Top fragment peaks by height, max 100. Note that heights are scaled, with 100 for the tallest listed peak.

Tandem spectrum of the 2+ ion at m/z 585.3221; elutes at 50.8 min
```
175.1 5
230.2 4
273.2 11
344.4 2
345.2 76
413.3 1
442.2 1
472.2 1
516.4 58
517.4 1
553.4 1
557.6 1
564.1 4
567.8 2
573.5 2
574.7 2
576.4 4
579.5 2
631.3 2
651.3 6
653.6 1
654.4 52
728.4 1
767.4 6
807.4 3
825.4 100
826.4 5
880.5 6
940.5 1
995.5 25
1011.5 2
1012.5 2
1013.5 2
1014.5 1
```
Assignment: [+229.1629]-DPPDLLDR
ID confidence: 0.99
Other possibilities: none in contention
Modified residues: a TMT 6/10/11-plex tag on the N-terminus
Precursor mass error: +0.5 ppm
Explained intensity: 90%
Bond coverage: 6 of 7
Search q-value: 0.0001
Measured neutral mass: 1168.630 Da
Residues whose order the peaks leave open: none
Peak assignments: 175.1 is y1+, 273.2 is y2-NH3+, 345.2 is b1+, 516.4 is y4+, 517.4 is y4+ 13C, 576.4 is p-H2O++, 631.3 is y5+, 654.4 is b4+, 767.4 is b5+, 807.4 is y7-H2O+, 825.4 is y7+, 826.4 is y7+ 13C, 880.5 is b6+, 995.5 is b7+

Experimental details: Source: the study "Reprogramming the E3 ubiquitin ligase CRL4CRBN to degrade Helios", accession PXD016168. The sample was taken from Homo sapiens. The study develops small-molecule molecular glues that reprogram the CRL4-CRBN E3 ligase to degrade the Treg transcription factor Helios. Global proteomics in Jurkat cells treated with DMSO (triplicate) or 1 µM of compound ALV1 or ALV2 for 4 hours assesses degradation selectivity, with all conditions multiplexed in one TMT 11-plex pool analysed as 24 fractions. Sample conditions: run type: fraction series; strain: Jurkat; material: cells; health: T-cell acute lymphoblastic leukemia cell line; time: 4 hours; tmt channels: vehicle (DMSO) x3, ALV1 1 µM, ALV2 1 µM; fraction: 6. The sample was digested using trypsin. Instrument = Orbitrap Fusion Lumos; fragmentation = CID. Fragment masses are of low resolution, good to about 0.5 m/z.